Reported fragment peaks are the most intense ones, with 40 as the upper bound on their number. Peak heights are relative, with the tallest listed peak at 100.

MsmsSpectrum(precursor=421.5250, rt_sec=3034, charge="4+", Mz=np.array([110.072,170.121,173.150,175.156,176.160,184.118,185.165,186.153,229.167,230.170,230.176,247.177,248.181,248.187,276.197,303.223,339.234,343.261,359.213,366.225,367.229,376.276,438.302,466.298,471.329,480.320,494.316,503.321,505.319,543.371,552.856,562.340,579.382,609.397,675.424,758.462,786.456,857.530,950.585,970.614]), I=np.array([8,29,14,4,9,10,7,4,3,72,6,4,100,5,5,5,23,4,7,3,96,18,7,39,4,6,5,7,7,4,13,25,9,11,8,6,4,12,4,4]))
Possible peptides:
1) [+229.1629]-HLVEIK[+229.1629]Q[+0.9840]K[+229.1629]	almost certain
Modifications: a TMT 6/10/11-plex tag on the N-terminus, a TMT 6/10/11-plex tag on K6, deamidation on Q7 and a TMT 6/10/11-plex tag on K8
Chemical formula: C69[13C]12H138N15[15N]3O19
Monoisotopic mass: 1682.0699 Da
Precursor error: +0.6 ppm
Cleavages seen: 4 of 7
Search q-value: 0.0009
Order not fixed by the main ion series: L2-V3, E4-K6
What each peak is:
imm H: 110.072
b1++: 184.118
whole tag: 230.170
a1: 339.234
b1: 367.229
y1: 376.276
y2: 505.319
y5++: 552.856
b3: 579.382

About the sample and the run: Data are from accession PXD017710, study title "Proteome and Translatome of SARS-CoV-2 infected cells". Sample origin: Homo sapiens. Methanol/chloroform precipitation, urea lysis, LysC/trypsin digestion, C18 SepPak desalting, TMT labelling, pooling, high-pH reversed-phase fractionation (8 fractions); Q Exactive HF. Sample details: run type: fraction series; material: cells; fraction: 8. Protease for the digest: trypsin. Which instrument and fragmentation? Q Exactive HF and HCD.